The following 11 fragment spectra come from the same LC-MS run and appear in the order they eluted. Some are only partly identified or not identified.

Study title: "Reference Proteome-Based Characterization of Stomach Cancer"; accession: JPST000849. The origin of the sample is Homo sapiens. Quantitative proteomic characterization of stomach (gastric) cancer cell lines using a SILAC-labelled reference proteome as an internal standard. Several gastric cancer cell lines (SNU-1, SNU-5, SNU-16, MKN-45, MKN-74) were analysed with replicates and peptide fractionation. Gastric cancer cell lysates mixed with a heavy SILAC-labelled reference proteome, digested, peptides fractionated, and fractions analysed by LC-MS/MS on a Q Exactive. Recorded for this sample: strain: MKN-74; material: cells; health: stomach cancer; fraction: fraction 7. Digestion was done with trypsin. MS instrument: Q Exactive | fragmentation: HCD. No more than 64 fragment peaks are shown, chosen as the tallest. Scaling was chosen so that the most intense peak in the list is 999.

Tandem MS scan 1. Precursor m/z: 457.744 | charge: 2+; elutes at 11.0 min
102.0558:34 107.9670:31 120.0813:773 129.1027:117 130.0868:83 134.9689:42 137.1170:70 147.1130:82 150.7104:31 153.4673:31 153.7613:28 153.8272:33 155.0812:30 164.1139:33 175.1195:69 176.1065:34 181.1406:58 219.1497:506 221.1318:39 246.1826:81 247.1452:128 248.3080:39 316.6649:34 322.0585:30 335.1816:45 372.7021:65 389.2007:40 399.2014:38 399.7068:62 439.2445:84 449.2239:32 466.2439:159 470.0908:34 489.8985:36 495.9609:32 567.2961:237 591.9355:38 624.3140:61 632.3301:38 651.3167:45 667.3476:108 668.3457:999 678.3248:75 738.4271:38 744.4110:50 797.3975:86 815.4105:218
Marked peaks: y1 (181.14), y4 (466.24), y5 (567.30), y6 (668.35), y7 (815.41), b2 (247.15), y1-NH3 (164.11), y2-NH3 (221.13), y3-NH3 (335.18), y6-NH3 (651.32), y7-H2O (797.40), y7-H2O(2+) (399.20), a2 (219.15), parent-NH3(2+) (449.22), immonium F (120.08)
Likeliest peptide: VFTTNNGR[+6.0201]
Match confidence: 99%
Modifications: a heavy SILAC label on R8
Formula: C32[13C]6H61N13O13
Intensity explained: 67%
Organism: Homo sapiens
Observed mass: 913.473 Da

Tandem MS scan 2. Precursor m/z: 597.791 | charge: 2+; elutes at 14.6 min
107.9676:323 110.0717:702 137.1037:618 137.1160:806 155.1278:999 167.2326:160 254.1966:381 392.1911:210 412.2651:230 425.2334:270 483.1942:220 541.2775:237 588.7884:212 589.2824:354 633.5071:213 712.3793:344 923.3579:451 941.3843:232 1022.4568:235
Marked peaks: y1 (155.13), y2 (254.20), y4 (412.27), y6 (712.38), y7(2+) (425.23), b6 (483.19), b10 (941.38), y1-H2O (137.12), b10-H2O (923.36), b11-H2O (1022.46), parent-H2O(2+) (588.79), parent-NH3(2+) (589.28), immonium H (110.07)
Likeliest peptide: GGSGSHNWGTVK[+8.0142]
Match confidence: 80%
Observed mass: 1193.567 Da

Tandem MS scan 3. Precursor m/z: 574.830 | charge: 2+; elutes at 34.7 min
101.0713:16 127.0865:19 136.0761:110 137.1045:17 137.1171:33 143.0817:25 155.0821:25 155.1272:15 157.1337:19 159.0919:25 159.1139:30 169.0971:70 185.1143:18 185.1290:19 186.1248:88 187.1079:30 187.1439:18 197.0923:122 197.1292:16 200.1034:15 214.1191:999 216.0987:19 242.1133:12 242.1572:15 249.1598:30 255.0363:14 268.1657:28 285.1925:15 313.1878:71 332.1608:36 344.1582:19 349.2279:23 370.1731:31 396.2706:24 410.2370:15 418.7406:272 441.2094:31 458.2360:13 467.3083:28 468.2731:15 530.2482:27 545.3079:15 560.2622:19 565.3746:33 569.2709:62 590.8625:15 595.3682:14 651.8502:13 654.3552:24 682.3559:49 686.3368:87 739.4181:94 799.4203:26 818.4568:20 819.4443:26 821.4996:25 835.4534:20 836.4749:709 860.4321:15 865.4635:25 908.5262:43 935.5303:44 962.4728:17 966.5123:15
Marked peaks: y1 (155.13), y3 (396.27), y4 (467.31), y5 (595.37), y7 (739.42), y8 (836.47), y8(2+) (418.74), y9(2+) (468.27), b2 (214.12), b3 (313.19), b4 (410.24), b7 (682.36), y1-H2O (137.12), y8-H2O (818.46), y8-NH3 (819.44), b2-NH3 (197.09), a2 (186.12), a3 (285.19), a7 (654.36), PG-CO internal (127.09), PG internal (155.08), VP internal (197.13), QA internal (200.10), SQ internal (216.10), PGS internal (242.11), GSQA internal (344.16), PGSQ internal (370.17), PGSQA internal (441.21), PGSQAQ internal (569.27), immonium Q (101.07)
Likeliest peptide: VNVPGSQAQLK[+8.0142]
Match confidence: 99%
Modifications: a heavy SILAC label on K11
Formula: C43[13C]6H85N13[15N]2O16
Intensity explained: 75%
Organism: Homo sapiens
Observed mass: 1147.645 Da

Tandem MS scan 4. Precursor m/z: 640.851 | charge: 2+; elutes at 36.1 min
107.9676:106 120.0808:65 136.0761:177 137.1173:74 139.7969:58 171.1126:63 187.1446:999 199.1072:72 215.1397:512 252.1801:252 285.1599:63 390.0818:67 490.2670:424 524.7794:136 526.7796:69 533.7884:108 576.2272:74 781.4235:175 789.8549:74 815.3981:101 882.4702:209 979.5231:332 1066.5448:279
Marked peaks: y2 (252.18), y8 (781.42), y9 (882.47), y10 (979.52), y10(2+) (490.27), y11 (1066.54), y11(2+) (533.79), b2 (215.14), y1-H2O (137.12), y11-H2O(2+) (524.78), a2 (187.14), PT-CO internal (171.11), PT internal (199.11)
Likeliest peptide: TLSPTGNISSAPK[+8.0142]
Match confidence: 90%
Modifications: a heavy SILAC label on K13
Formula: C48[13C]6H93N13[15N]2O20
Intensity explained: 81%
Organism: Homo sapiens
Observed mass: 1279.687 Da

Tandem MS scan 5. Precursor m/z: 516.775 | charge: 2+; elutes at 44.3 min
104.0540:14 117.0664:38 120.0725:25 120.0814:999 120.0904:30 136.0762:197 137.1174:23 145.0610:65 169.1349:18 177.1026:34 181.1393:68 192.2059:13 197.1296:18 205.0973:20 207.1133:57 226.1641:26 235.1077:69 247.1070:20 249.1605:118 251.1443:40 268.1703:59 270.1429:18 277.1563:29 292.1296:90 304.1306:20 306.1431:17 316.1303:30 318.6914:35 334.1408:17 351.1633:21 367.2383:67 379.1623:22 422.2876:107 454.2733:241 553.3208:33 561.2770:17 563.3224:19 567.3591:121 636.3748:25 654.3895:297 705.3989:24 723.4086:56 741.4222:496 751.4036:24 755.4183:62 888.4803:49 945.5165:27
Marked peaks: y1 (181.14), y2 (268.17), y3 (367.24), y4 (454.27), y5 (567.36), y6 (654.39), y7 (741.42), y9 (945.52), b2 (145.06), b3 (292.13), b4 (379.16), y2-NH3 (251.14), y6-H2O (636.37), y6-H2O(2+) (318.69), y7-H2O (723.41), a2 (117.07), GF-CO internal (177.10), GF internal (205.10), FS-CO internal (207.11), FS internal (235.11), immonium F (120.08)
Likeliest peptide: SGFSSISVSR[+6.0201]
Match confidence: 99%
Modifications: a heavy SILAC label on R10
Formula: C37[13C]6H71N13O16
Intensity explained: 75%
Observed mass: 1031.535 Da

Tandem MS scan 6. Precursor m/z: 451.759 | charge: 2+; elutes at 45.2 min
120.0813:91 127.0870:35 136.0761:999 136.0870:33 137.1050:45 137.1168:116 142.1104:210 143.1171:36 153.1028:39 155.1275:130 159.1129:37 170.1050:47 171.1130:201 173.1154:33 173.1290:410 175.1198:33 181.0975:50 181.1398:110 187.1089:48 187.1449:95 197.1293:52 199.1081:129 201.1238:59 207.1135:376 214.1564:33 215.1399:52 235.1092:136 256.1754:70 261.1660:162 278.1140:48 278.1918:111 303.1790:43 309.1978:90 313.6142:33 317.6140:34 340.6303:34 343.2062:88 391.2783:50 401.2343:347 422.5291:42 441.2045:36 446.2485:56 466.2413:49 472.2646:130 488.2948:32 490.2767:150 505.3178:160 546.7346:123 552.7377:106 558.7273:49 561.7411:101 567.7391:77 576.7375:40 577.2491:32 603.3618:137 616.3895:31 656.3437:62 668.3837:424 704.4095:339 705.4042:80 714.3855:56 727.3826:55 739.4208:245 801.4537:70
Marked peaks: y1 (155.13), y2 (256.18), y3 (343.21), y4 (490.28), y5 (603.36), y6 (704.41), y7(2+) (401.23), b2 (199.11), y1-H2O (137.12), y4-H2O (472.26), b2-H2O (181.10), a2 (171.11), immonium F (120.08)
Likeliest peptide: TPTLFSTK[+8.0142]
Match confidence: 99%
Modifications: a heavy SILAC label on K8
Formula: C35[13C]6H67N7[15N]2O13
Intensity explained: 27%
Organism: Homo sapiens
Observed mass: 901.503 Da

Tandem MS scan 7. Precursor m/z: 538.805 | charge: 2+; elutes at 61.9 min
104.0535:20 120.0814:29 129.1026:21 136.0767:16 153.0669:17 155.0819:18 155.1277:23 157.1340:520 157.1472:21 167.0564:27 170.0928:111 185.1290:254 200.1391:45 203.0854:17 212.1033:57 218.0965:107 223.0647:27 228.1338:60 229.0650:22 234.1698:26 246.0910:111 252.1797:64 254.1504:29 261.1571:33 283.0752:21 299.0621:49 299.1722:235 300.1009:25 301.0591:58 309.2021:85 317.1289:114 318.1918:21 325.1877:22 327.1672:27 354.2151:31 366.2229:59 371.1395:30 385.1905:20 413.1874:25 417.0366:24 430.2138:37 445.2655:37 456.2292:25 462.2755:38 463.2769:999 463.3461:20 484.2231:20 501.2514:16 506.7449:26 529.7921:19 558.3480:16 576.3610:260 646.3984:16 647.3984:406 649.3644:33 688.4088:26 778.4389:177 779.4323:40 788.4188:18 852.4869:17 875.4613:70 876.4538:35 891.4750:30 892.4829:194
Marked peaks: y1 (155.13), y2 (252.18), y3 (309.20), y4 (366.22), y5 (463.28), y6 (576.36), y7 (647.40), y8 (778.44), y9 (892.48), b2 (185.13), b3 (299.17), b4 (430.21), b5 (501.25), y2-H2O (234.17), y9-NH3 (875.46), b4-NH3 (413.19), b5-NH3 (484.22), a2 (157.13), PG internal (155.08), LN-CO internal (200.14), MA internal (203.09), PGG internal (212.10), NM-CO internal (218.10), LN internal (228.13), NM internal (246.09), NMA internal (317.13), IPGG internal (325.19), immonium M (104.05)
Likeliest peptide: ALNMAIPGGPK[+8.0142]
Match confidence: 99%
Modifications: a heavy SILAC label on K11
Formula: C41[13C]6H81N11[15N]2O13S
Intensity explained: 79%
Organism: Homo sapiens
Observed mass: 1075.595 Da

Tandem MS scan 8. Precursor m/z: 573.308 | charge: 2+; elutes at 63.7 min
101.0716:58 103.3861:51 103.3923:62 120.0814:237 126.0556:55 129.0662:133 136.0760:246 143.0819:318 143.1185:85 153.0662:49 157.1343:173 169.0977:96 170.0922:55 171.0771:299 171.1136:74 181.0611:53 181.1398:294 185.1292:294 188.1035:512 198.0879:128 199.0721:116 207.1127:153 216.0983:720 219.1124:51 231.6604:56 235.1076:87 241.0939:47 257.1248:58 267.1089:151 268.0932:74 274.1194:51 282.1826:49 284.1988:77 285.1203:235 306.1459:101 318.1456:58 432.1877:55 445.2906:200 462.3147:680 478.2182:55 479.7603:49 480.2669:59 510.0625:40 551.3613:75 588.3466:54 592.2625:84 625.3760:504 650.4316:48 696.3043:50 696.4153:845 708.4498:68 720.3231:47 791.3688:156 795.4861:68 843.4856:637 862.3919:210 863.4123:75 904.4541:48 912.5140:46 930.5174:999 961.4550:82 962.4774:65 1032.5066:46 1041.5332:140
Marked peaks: y1 (181.14), y4 (462.31), y5 (625.38), y6 (696.42), y7 (843.49), y8 (930.52), b2 (216.10), y4-NH3 (445.29), y8-H2O (912.51), b2-H2O (198.09), b2-NH3 (199.07), b3-H2O (285.12), b4-H2O (432.19), a2 (188.10), AI-CO internal (157.13), PA internal (169.10), AI internal (185.13), SF-CO internal (207.11), FA internal (219.11), SF internal (235.11), PAI internal (282.18), SFA internal (306.15), immonium F (120.08), immonium Y (136.08)
Likeliest peptide: NTSFAYPAIR[+6.0201]
Match confidence: 99%
Modifications: a heavy SILAC label on R10
Formula: C46[13C]6H78N14O15
Intensity explained: 69%
Organism: Homo sapiens
Observed mass: 1144.601 Da

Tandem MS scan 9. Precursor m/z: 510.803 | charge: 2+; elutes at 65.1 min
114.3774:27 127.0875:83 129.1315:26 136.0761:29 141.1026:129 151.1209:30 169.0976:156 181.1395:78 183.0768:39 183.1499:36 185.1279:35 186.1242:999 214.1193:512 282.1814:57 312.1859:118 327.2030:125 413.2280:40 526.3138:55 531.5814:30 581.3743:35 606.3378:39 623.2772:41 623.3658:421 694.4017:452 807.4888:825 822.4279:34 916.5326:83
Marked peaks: y1 (181.14), y3 (413.23), y4 (526.31), y5 (623.37), y5(2+) (312.19), y6 (694.40), y7 (807.49), b2 (214.12), b3 (327.20), y5-NH3 (606.34), a2 (186.12), AP-CO internal (141.10), AP internal (169.10), IA internal (185.13), IAP internal (282.18)
Likeliest peptide: NVIAPLMTR[+6.0201]
Match confidence: 99%
Modifications: a heavy SILAC label on R9
Formula: C38[13C]6H79N13O12S
Intensity explained: 89%
Organism: Homo sapiens
Observed mass: 1019.591 Da

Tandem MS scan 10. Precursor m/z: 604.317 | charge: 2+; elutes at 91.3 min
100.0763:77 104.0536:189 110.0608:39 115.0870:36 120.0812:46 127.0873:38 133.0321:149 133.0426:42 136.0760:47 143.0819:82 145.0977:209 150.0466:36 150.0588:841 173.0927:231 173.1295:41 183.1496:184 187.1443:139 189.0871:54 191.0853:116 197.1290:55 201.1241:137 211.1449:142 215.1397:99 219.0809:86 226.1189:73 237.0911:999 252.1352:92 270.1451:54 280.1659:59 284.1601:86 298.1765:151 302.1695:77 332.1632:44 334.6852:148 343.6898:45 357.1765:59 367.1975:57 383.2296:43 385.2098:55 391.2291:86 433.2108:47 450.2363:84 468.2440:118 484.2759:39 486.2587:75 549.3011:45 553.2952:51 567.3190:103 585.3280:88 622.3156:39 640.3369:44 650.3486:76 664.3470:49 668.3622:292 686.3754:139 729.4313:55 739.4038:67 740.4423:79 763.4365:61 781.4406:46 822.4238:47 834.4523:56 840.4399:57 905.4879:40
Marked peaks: y1 (150.06), y2 (237.09), b2 (173.09), b3 (270.15), b4 (383.23), y2-H2O (219.08), y3-H2O (332.16), y4-H2O (433.21), b3-H2O (252.14), b7-H2O (640.34), b8-H2O (739.40), a2 (145.10), LS-CO internal (173.13), PL-CO internal (183.15), TL-CO internal (187.14), ST internal (189.09), TL-H2O internal (197.13), LS internal (201.12), PL internal (211.14), TL internal (215.14), PLS-H2O internal (280.17), TVT-H2O internal (284.16), PLS internal (298.18), TVT internal (302.17), PLSS internal (385.21), PLSST internal (486.26), PLSSTV internal (585.33), immonium M (104.05)
Likeliest peptide: ATPLSSTVTLSM
Match confidence: 85%
Modifications: none
Formula: C51H90N12O19S
Intensity explained: 62%
Organism: Homo sapiens
Observed mass: 1206.619 Da

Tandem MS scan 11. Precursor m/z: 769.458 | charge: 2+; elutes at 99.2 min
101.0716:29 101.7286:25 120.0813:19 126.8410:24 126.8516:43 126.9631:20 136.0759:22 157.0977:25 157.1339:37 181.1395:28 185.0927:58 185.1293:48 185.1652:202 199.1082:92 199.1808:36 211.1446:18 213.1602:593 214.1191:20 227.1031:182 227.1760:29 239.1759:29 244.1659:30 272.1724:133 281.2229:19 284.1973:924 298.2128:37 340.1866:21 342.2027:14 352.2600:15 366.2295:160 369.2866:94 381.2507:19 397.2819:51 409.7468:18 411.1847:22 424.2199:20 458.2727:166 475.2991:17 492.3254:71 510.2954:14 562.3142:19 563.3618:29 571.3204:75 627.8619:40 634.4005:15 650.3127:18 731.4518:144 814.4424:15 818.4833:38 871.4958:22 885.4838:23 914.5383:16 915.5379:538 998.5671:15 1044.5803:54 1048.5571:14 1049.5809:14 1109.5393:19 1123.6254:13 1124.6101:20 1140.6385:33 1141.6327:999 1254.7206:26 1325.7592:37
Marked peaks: y1 (181.14), y4 (492.33), y5 (563.36), y6 (634.40), y7 (731.45), y7(2+) (366.23), y8 (818.48), y8(2+) (409.75), y9 (915.54), y9(2+) (458.27), y10 (1044.58), y11 (1141.63), y11(2+) (571.32), y12 (1254.72), y12(2+) (627.86), y13 (1325.76), b2 (213.16), b3 (284.20), b4 (397.28), y4-NH3 (475.30), y11-H2O (1123.63), y11-NH3 (1124.61), y11-H2O(2+) (562.31), a2 (185.17), a4 (369.29), PS-CO internal (157.10), LA-CO internal (157.13), PS internal (185.09), LA internal (185.13), PT internal (199.11), LP internal (211.14), PE internal (227.10), LAL internal (298.21), LPE internal (340.19), PSPAA internal (424.22)
Likeliest peptide: VLALPEPSPAAPTLR[+6.0201]
Match confidence: 99%
Modifications: a heavy SILAC label on R15
Formula: C64[13C]6H118N18O20
Intensity explained: 87%
Organism: Homo sapiens
Observed mass: 1536.901 Da